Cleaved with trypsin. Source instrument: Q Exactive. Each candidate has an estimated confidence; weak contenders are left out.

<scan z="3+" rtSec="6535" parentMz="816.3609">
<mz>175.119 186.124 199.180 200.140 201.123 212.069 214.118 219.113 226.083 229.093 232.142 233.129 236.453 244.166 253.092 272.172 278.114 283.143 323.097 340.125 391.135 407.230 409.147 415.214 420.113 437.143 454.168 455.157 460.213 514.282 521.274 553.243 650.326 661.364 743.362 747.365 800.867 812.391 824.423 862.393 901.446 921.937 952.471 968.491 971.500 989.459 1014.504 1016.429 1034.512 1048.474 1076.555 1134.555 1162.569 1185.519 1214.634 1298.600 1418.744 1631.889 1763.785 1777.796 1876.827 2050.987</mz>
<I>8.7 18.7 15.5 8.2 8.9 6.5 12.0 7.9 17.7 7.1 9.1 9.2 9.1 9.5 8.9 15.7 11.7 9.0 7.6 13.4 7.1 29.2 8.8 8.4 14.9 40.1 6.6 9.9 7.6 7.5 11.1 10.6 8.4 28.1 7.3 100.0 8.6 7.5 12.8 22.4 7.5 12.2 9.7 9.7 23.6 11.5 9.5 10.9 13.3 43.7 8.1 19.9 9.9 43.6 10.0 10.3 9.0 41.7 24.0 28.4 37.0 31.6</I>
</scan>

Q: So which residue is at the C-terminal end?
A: Residue: lysine (K).

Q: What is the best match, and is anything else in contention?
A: ENNNVNYDWIHWDPENPYK
Assignment confidence: 99%

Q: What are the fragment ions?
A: y3 (407.230), y4 (521.274), y5 (650.326), y6 (747.365), y7 (862.393), y8 (1048.474), y9 (1185.519), y10 (1298.600), y14 (1876.827), b2-H2O (226.083), b3-H2O (340.125), b4-H2O (454.168), b4-NH3 (455.157), b5-H2O (553.243)

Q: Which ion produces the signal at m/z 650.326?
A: It is y5 at m/z 650.326: the last 5 residues (ENPYK), charge 1+.